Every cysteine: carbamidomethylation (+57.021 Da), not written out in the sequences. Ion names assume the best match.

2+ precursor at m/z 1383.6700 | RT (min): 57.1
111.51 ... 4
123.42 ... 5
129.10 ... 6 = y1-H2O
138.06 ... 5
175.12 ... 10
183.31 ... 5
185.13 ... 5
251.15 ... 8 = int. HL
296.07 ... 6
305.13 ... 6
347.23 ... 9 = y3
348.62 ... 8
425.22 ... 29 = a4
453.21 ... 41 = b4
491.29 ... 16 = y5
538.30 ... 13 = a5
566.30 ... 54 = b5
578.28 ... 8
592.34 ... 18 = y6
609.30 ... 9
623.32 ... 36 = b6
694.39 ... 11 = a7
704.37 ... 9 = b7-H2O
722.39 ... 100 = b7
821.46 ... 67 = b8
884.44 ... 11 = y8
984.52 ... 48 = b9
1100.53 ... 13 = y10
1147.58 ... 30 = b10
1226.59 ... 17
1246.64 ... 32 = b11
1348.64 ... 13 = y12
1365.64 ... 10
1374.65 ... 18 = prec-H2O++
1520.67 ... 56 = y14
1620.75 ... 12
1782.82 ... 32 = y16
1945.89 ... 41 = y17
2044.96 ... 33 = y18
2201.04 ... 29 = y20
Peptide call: VTDHLGVVYYVGDTFSEEYTGSSLK, near certain, 99%
Modified residues: none | Chemical formula: C125H184N28O43 | Calculated mass: 2765.3072 Da | Intensity explained: 88% | Species: Homo sapiens

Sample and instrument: Species: Homo sapiens. Digested with trypsin. Fragmented using HCD.